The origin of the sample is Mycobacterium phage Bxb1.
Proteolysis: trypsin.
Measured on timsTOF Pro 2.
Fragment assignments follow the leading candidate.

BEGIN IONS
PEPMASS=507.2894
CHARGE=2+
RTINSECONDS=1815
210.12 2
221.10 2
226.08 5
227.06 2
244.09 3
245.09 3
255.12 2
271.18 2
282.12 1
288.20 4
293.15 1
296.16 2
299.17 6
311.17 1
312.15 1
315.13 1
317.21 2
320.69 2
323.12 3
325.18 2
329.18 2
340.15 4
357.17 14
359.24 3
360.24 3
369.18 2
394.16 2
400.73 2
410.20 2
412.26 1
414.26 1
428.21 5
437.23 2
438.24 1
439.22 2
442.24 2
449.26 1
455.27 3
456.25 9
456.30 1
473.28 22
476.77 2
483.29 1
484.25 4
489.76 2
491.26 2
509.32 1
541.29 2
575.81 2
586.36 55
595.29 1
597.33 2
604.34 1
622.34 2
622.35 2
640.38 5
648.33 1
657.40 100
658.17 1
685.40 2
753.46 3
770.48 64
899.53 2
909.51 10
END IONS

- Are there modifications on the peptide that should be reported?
  No, there is none to report.

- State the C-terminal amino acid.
  The residue is arginine (R).

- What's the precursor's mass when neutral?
  Take the m/z, subtract 1.00728, multiply what remains by 2, and you get 1012.564 Da.

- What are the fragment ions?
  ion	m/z
y2 +LR	288.20
y3 +A	359.24
y4 +N	473.28
y5 +I	586.36
y6 +A	657.40
y7 +L	770.48
y8 +E	899.53
b2 +NE	244.09
b3 +L	357.17
b4 +A	428.21
b5 +I	541.29
y2-NH3	271.18
y4-H2O	455.27
y4-NH3	456.25
y6-NH3	640.38
y6-NH3++	320.69
y7-NH3	753.46
b2-H2O	226.08
b2-NH3	227.06
b3-NH3	340.15
b4-H2O	410.20
a3	329.18
internal AIN	299.17

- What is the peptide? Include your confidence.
  NELAINALR
Reliability: confident

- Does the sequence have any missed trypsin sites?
  No missed cleavages.

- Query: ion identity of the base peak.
  The annotation at m/z 657.40 is y6, which stands for the last 6 residues (AINALR), charge 1+.

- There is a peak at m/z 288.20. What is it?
  The peak at m/z 288.20 is y2: the last 2 residues (LR), charge 1+.

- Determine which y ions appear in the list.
  y2, y3, y4, y5, y6, y7 and y8.